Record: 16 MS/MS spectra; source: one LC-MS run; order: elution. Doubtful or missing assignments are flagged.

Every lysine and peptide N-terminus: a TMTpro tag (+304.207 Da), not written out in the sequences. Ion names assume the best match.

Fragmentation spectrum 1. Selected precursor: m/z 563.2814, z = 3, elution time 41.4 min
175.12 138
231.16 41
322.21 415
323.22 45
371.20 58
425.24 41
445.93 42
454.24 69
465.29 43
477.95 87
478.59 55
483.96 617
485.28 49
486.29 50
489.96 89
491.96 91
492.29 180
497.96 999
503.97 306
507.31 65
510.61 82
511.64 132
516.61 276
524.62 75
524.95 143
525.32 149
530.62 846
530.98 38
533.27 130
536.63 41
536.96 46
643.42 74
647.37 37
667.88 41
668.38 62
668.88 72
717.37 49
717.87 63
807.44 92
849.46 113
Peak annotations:
175.12  y(1)
525.32  y(4)
231.16  b(1) 2+
371.20  b(3) 2+
507.31  y(4)-H2O
849.46  y(8)-H3PO4
425.24  y(8)-H3PO4 2+
643.42  b(3)-H3PO4
322.21  b(3)-H3PO4 2+
454.24  b(5)-H2O 2+
533.27  b(7)-H3PO4 2+
530.62  prec-H3PO4 3+
Top candidate: RLS(+79.97)PSAS(+79.97)PPRR
Reliability: very likely
Close rivals: -
PTMs: phosphorylation on S3 and phosphorylation on S7
Calculated mass: 1686.8293 Da
Intensity explained: 35%

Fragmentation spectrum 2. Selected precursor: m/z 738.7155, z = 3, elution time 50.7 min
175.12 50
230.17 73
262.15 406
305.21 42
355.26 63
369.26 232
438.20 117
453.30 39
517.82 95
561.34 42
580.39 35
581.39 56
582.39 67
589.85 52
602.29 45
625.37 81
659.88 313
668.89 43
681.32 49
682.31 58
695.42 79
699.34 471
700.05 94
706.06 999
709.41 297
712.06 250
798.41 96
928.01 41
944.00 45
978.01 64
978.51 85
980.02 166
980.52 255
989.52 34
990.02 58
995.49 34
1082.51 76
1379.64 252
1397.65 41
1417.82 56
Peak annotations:
175.12  y(1)
262.15  y(2)
602.29  y(5)
699.34  y(6)
798.41  y(7)
369.26  b(1) 2+
453.30  b(3) 2+
517.82  b(4) 2+
561.34  b(5) 2+
589.85  b(6) 2+
625.37  b(7) 2+
681.32  y(6)-H2O
682.31  y(6)-NH3
995.49  y(10)-H3PO4
1082.51  y(11)-H3PO4
1379.64  y(14)-H3PO4
659.88  b(8)-H3PO4 2+
1417.82  b(9)-H3PO4
709.41  b(9)-H3PO4 2+
928.01  b(13)-H3PO4 2+
706.06  prec-H3PO4 3+
438.20  internal PPQD
305.21  intact tag
Top candidate: KPAESGAS(+79.97)VPPQDSR
Reliability: near certain
Close rivals: -
PTMs: phosphorylation on S8
Calculated mass: 2213.1339 Da
Intensity explained: 72%

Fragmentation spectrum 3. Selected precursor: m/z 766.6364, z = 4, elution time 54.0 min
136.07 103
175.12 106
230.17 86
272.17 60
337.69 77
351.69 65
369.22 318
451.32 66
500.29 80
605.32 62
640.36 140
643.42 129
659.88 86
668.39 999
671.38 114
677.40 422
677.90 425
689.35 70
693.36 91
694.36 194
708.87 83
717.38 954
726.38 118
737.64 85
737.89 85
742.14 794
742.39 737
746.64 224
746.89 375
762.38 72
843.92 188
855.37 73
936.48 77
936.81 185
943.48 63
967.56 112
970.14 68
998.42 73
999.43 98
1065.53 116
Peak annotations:
175.12  y(1)
671.38  y(6)
500.29  y(9) 2+
694.36  y(13) 2+
843.92  y(16) 2+
689.35  b(9) 2+
640.36  b(9)-H3PO4 2+
742.14  prec-H3PO4 4+
762.38  prec-NH3 4+
742.39  prec-H3PO4 4+ M+1
Top candidate: GS(+79.97)SGGSGAKPSDTASEATRPATLNR
Reliability: toss-up
Close rivals: GSS(+79.97)GGSGAKPSDTASEATRPATLNR (long shot); GSSGGS(+79.97)GAKPSDTASEATRPATLNR (long shot)
The fragments leave the site open.

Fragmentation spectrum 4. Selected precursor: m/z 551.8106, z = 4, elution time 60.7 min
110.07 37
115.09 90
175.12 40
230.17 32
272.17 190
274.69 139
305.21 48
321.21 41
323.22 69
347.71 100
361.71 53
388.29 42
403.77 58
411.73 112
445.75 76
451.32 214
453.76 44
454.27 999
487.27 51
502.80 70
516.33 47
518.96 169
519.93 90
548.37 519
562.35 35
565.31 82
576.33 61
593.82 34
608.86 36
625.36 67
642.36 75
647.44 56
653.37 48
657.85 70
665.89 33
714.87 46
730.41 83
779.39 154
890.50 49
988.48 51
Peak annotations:
451.32  y(1)
548.37  y(2)
274.69  y(2) 2+
647.44  y(3)
565.31  b(4) 2+
593.82  b(5) 2+
657.85  b(6) 2+
714.87  b(7) 2+
779.39  b(8) 2+
403.77  b(2)-H3PO4 2+
516.33  b(4)-H3PO4 2+
608.86  b(6)-H3PO4 2+
665.89  b(7)-H3PO4 2+
730.41  b(8)-H3PO4 2+
305.21  intact tag
Top candidate: KS(+79.97)PQGQNEVPK
Reliability: near certain
Close rivals: -
PTMs: phosphorylation on S2
Calculated mass: 2203.2184 Da
Intensity explained: 38%

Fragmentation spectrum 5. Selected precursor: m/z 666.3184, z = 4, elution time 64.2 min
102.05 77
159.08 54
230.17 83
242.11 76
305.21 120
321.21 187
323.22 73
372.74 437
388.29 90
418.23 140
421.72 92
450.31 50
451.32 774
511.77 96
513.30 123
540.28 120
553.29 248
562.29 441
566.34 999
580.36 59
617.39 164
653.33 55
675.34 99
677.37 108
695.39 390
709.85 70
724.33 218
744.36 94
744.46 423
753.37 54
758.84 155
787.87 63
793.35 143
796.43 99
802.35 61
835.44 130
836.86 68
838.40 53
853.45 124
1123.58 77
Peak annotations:
451.32  y(1)
566.34  y(2)
695.39  y(3)
796.43  y(4)
853.45  y(5)
421.72  b(4) 2+
724.33  b(9) 2+
677.37  y(3)-H2O
835.44  y(5)-H2O
418.23  y(5)-H2O 2+
744.46  b(4)-H3PO4
372.74  b(4)-H3PO4 2+
511.77  b(6)-H3PO4 2+
1123.58  b(7)-H3PO4
562.29  b(7)-H3PO4 2+
675.34  b(9)-H3PO4 2+
758.84  b(10)-H2O 2+
802.35  b(11)-H2O 2+
159.08  internal TG
102.05  imm. E
305.21  intact tag
Top candidate: SRLT(+79.97)PT(+79.97)TPESSSTGTEDK
Reliability: toss-up
Close rivals: SRLT(+79.97)PTT(+79.97)PESSSTGTEDK (long shot); S(+79.97)RLTPT(+79.97)TPESSSTGTEDK (long shot); S(+79.97)RLTPTT(+79.97)PESSSTGTEDK (long shot)
The fragments leave the site open.

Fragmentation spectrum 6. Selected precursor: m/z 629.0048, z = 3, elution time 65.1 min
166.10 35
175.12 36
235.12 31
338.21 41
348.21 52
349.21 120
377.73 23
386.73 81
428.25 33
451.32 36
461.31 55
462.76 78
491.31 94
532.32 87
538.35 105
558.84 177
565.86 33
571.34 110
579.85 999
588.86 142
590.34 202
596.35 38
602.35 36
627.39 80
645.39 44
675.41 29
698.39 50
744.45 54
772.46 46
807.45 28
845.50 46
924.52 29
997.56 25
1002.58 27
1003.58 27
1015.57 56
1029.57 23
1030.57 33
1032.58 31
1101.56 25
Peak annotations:
451.32  y(1)
538.35  y(2)
675.41  y(3)
338.21  y(3) 2+
772.46  y(4)
386.73  y(4) 2+
491.31  b(2)
645.39  b(4)
744.45  b(5)
845.50  b(6)
377.73  y(4)-H2O 2+
428.25  y(5)-H3PO4 2+
698.39  y(11)-H3PO4 2+
1015.57  b(8)-H3PO4
596.35  prec-H3PO4 3+
Top candidate: SVPGVTST(+79.97)PHSK
Reliability: very likely
Close rivals: SVPGVTS(+79.97)TPHSK (long shot)
The fragments leave the site open.
PTMs: phosphorylation on T8
Calculated mass: 1884.0003 Da
Intensity explained: 24%

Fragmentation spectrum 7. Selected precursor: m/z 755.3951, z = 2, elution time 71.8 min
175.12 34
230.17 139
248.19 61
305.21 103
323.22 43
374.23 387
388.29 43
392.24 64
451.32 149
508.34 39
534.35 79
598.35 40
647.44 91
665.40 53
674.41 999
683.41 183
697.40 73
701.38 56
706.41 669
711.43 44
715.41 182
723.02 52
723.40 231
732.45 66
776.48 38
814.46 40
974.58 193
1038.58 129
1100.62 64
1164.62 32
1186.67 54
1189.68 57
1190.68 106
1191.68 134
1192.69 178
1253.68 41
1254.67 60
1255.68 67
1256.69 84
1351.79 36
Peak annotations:
451.32  y(1)
598.35  y(2)
711.43  y(3)
1038.58  y(6)
534.35  y(2)-CH4SO
647.44  y(3)-CH4SO
776.48  y(4)-CH4SO
974.58  y(6)-CH4SO
701.38  b(4)-H3PO4
814.46  b(5)-H3PO4
706.41  prec-H3PO4 2+
723.40  prec-CH4SO 2+
305.21  intact tag
Top candidate: S(+79.97)PTELM(+15.99)K
Reliability: likely
Close rivals: -

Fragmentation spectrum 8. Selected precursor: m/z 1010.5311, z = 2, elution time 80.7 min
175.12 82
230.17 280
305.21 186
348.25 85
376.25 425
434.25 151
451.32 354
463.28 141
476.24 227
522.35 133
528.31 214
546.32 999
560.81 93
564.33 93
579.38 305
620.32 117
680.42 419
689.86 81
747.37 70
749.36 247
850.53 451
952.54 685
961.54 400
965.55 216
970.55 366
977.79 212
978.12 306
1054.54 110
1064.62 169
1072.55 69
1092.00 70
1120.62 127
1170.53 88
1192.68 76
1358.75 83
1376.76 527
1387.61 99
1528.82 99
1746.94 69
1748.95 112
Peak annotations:
451.32  y(1)
522.35  y(2)
579.38  y(3)
680.42  y(4)
850.53  y(6)
965.55  y(7)
1064.62  y(8)
1192.68  y(9)
376.25  b(1)
463.28  b(2)
564.33  b(3)
1170.53  b(8)
1358.75  y(11)-H3PO4
546.32  b(3)-H2O
1072.55  b(8)-H3PO4
348.25  a(1)
961.54  prec-H3PO4 2+
305.21  intact tag
Top candidate: ASTPS(+79.97)QVN(+0.98)GITGAK
Reliability: very likely
Close rivals: -
PTMs: phosphorylation on S5 and deamidation on N8
Calculated mass: 2019.0535 Da
Intensity explained: 52%

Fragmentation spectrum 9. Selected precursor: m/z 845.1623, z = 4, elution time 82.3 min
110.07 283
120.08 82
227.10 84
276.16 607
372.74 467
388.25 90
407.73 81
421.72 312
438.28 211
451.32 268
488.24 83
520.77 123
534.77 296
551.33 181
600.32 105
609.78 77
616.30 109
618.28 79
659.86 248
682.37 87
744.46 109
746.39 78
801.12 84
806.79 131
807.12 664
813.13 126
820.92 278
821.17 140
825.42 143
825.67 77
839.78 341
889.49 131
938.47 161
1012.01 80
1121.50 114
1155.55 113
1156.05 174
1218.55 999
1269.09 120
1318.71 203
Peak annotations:
276.16  y(2)
488.24  y(4)
616.30  y(5)
1121.50  y(10)
1218.55  y(11)
609.78  y(11) 2+
1155.55  y(21) 2+
421.72  b(4) 2+
534.77  b(6) 2+
682.37  b(9) 2+
746.39  b(10) 2+
825.42  b(12) 2+
938.47  b(14) 2+
1012.01  b(15) 2+
744.46  b(4)-H3PO4
372.74  b(4)-H3PO4 2+
889.49  b(14)-H3PO4 2+
227.10  internal PE
110.07  imm. H
120.08  imm. F
1156.05  y(21) 2+ M+1
Top candidate: SIRT(+79.97)PEPVVQTGPEFHPSTSTEQPDTR
Reliability: likely
Close rivals: S(+79.97)IRTPEPVVQTGPEFHPSTSTEQPDTR (long shot)
The fragments leave the site open.

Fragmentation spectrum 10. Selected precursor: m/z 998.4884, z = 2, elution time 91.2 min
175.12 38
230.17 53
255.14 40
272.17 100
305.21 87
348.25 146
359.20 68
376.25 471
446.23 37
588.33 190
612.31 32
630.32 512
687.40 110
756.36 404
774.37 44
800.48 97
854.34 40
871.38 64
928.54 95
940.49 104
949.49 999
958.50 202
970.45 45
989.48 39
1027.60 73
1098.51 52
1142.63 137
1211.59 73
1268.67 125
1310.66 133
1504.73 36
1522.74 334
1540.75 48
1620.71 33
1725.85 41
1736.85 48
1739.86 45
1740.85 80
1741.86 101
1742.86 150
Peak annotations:
175.12  y(1)
272.17  y(2)
359.20  y(3)
446.23  y(4)
630.32  y(6)
854.34  y(8)
1620.71  y(15)
376.25  b(1)
588.33  b(3)
687.40  b(4)
800.48  b(5)
928.54  b(6)
1027.60  b(7)
1142.63  b(8)
255.14  y(2)-NH3
612.31  y(6)-H2O
756.36  y(8)-H3PO4
871.38  y(9)-H3PO4
970.45  y(10)-H3PO4
1098.51  y(11)-H3PO4
1211.59  y(12)-H3PO4
1310.66  y(13)-H3PO4
1522.74  y(15)-H3PO4
1268.67  b(10)-H3PO4
348.25  a(1)
949.49  prec-H3PO4 2+
989.48  prec-H2O 2+
305.21  intact tag
Top candidate: APDVLQVDGS(+79.97)PSSSPR
Reliability: near certain
Close rivals: -
PTMs: phosphorylation on S10
Calculated mass: 1994.9635 Da
Intensity explained: 83%

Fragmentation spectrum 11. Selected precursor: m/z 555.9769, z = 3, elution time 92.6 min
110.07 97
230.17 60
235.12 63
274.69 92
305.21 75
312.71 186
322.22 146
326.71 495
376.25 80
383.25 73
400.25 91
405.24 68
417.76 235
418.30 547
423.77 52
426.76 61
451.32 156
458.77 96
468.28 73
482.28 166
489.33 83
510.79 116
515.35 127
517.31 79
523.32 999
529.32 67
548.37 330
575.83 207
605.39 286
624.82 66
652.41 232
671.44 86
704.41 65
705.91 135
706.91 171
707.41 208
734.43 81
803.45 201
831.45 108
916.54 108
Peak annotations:
451.32  y(1)
548.37  y(2)
274.69  y(2) 2+
605.39  y(3)
734.43  y(4)
624.82  y(8) 2+
418.30  b(1)
515.35  b(2)
652.41  b(3)
326.71  b(3) 2+
383.25  b(4) 2+
803.45  y(5)-H3PO4
916.54  y(6)-H3PO4
458.77  y(6)-H3PO4 2+
575.83  y(8)-H3PO4 2+
417.76  b(5)-H3PO4 2+
482.28  b(6)-H3PO4 2+
510.79  b(7)-H3PO4 2+
523.32  prec-H3PO4 3+
235.12  internal PH
110.07  imm. H
305.21  intact tag
Top candidate: IPHLS(+79.97)EGPK
Reliability: near certain
Close rivals: -
PTMs: phosphorylation on S5
Calculated mass: 1664.9148 Da
Intensity explained: 73%

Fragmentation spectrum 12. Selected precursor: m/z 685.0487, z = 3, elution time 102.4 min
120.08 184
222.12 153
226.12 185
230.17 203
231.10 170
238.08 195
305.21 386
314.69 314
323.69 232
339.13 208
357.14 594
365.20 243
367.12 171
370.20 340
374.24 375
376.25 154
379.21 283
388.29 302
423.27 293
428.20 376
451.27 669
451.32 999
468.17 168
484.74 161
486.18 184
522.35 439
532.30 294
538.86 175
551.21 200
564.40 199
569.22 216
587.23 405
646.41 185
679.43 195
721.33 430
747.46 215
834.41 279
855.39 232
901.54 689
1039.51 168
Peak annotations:
451.32  y(1)
522.35  y(2)
747.46  y(4)
374.24  y(4) 2+
901.54  y(6)
451.27  y(6) 2+
376.25  b(1)
855.39  b(5)
1039.51  b(7)
532.30  b(3)-H3PO4
305.21  intact tag
Top candidate: ASS(+79.97)PQLALPGPQAK
Reliability: very likely
Close rivals: AS(+79.97)SPQLALPGPQAK (long shot)
The fragments leave the site open.
PTMs: phosphorylation on S3
Calculated mass: 2052.1266 Da
Intensity explained: 39%

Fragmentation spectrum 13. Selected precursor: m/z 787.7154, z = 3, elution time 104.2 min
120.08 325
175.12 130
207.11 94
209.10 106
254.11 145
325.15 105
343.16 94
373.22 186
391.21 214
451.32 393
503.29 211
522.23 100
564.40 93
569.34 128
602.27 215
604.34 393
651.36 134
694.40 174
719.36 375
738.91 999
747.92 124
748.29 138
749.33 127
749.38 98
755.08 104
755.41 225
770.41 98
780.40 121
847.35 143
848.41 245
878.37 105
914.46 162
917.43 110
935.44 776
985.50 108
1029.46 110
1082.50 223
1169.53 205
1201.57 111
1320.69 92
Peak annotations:
175.12  y(1)
373.22  y(3)
569.34  y(5)
770.41  y(8)
914.46  y(10)
985.50  y(11)
1201.57  y(13)
748.29  b(3)
847.35  b(4)
749.38  b(4)-H3PO4
1029.46  b(6)-H2O
Top candidate: S(+79.97)M(+15.99)EVLSITDAGSGGSPVPTR
Reliability: very likely
Close rivals: -
PTMs: phosphorylation on S1 and oxidation on M2
Calculated mass: 2360.1255 Da
Intensity explained: 18%

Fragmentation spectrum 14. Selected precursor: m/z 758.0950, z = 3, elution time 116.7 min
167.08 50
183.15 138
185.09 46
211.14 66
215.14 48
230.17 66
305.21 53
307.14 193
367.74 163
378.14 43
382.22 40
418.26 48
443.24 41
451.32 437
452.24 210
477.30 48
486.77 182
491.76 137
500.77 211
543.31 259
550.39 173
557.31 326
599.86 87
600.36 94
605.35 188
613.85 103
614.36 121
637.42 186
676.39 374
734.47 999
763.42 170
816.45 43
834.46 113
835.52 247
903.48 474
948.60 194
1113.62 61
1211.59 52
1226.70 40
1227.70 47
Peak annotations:
451.32  y(1)
550.39  y(2)
637.42  y(3)
734.47  y(4)
367.74  y(4) 2+
835.52  y(5)
418.26  y(5) 2+
948.60  y(6)
477.30  b(2)
605.35  b(3)
676.39  b(4)
763.42  b(5)
834.46  b(6)
1211.59  b(9)
816.45  b(6)-H2O
903.48  b(7)-H3PO4
1113.62  b(9)-H3PO4
1226.70  b(10)-H3PO4
167.08  internal PS-H2O
183.15  internal PL-CO
185.09  internal PS
211.14  internal PL
215.14  internal LT
378.14  internal S(+79.97)PL
305.21  intact tag
1227.70  b(10)-H3PO4 M+1
Top candidate: TAQASAS(+79.97)PLILTPSVK
Reliability: near certain
Close rivals: -
PTMs: phosphorylation on S7
Calculated mass: 2271.2736 Da
Intensity explained: 68%

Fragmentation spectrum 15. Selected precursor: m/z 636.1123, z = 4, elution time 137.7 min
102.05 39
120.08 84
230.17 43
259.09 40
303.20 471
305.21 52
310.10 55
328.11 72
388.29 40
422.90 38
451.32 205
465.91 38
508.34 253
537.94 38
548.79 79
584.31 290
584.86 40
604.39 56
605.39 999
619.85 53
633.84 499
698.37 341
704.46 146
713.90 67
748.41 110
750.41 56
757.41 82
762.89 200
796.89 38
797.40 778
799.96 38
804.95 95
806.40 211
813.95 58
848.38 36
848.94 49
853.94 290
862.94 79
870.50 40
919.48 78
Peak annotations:
451.32  y(1)
508.34  y(2)
605.39  y(3)
303.20  y(3) 2+
704.46  y(4)
548.79  b(8) 2+
584.31  b(9) 2+
633.84  b(10) 2+
698.37  b(11) 2+
762.89  b(12) 2+
806.40  b(13) 2+
862.94  b(14) 2+
919.48  b(15) 2+
584.86  b(10)-H3PO4 2+
713.90  b(12)-H3PO4 2+
757.41  b(13)-H3PO4 2+
797.40  b(13)-H2O 2+
813.95  b(14)-H3PO4 2+
853.94  b(14)-H2O 2+
870.50  b(15)-H3PO4 2+
259.09  internal EE
102.05  imm. E
305.21  intact tag
Top candidate: RGS(+79.97)ALGIGAVEESLIVPGK
Reliability: toss-up
Close rivals: -

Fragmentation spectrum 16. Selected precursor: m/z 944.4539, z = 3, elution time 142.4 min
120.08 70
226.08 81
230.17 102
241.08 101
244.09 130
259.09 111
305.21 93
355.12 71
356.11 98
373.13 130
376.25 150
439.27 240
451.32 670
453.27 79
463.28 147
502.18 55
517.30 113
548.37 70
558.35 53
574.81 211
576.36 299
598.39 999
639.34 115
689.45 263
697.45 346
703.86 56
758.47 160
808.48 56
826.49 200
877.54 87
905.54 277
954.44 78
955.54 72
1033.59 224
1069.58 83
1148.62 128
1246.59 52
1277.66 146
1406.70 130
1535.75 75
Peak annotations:
451.32  y(1)
598.39  y(2)
697.45  y(3)
826.49  y(4)
955.54  y(5)
1069.58  y(6)
376.25  b(1)
463.28  b(2)
576.36  b(3)
689.45  b(4)
1246.59  b(8)
808.48  y(4)-H2O
558.35  b(3)-H2O
758.47  b(5)-H3PO4
905.54  b(6)-H3PO4
1033.59  b(7)-H3PO4
1148.62  b(8)-H3PO4
1277.66  b(9)-H3PO4
1406.70  b(10)-H3PO4
1535.75  b(11)-H3PO4
548.37  a(3)
241.08  internal EE-H2O
244.09  internal QD
259.09  internal EE
355.12  internal QDE-H2O
373.13  internal QDE
502.18  internal QDEE
120.08  imm. F
305.21  intact tag
Top candidate: ASLLS(+79.97)FQDEEEENEEVFK
Reliability: near certain
Close rivals: -
PTMs: phosphorylation on S5
Calculated mass: 2830.3447 Da
Intensity explained: 81%

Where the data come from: Phosphoproteomics runs (pSer/pThr/pTyr) of TMT-labelled multiplexed samples, acquired in several TMT batches, each fractionated before LC-MS. TMT-labelled peptides enriched for phosphopeptides (pS/pT/pY), fractionated, analysed by LC-MS with a 180 min gradient. The sample: fraction: 5. Proteolysis: trypsin. Fragmentation mode: HCD.